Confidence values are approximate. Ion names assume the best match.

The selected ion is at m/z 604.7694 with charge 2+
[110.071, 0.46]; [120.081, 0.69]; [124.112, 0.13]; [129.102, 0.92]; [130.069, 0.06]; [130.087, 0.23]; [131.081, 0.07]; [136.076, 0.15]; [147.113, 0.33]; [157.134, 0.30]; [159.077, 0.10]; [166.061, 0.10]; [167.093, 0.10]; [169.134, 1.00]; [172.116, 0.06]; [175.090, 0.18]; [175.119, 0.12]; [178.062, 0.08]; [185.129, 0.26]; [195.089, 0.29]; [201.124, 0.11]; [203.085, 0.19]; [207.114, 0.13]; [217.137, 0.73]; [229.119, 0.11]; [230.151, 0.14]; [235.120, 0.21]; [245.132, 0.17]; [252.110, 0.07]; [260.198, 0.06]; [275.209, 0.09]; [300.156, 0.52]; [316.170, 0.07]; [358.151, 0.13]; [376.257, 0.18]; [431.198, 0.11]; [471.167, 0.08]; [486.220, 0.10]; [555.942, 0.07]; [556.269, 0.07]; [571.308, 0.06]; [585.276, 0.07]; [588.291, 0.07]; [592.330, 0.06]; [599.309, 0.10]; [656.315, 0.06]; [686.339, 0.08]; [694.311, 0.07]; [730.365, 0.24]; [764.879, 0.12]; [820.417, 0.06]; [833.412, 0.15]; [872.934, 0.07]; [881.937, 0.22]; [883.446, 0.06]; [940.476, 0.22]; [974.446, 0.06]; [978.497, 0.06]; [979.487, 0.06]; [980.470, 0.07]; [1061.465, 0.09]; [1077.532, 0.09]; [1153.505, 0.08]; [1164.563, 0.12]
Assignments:
| m/z | ion |
|---|---|
| 147.113 | y(1) +K |
| 260.198 | y(2) +I |
| 730.365 | y(6) |
| 1061.465 | y(9) +SED |
| 129.102 | y(1)-H2O |
| 130.087 | y(1)-NH3 |
| 207.114 | a(2) |
| 120.081 | F immonium |
Sequence: FSEDPDEEIK
Confidence: secure, 99%
Precursor error: -0.2 ppm | Explained intensity: 24% | Bond coverage: 4 of 9 | Residues the ladder does not order: S2-D4, P5-E8
Another precursor seems to contribute: IMALDLPHGGHLSHGYQTDTKK (4+), giving b(2) 245.132, y(2) 275.209, b(3) 316.170, y(3) 376.257, y(5) 592.330, y(8) 940.476, y(9) 1077.532, y(10) 1164.563

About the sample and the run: Protease for the digest: trypsin. Ions fragmented via HCD.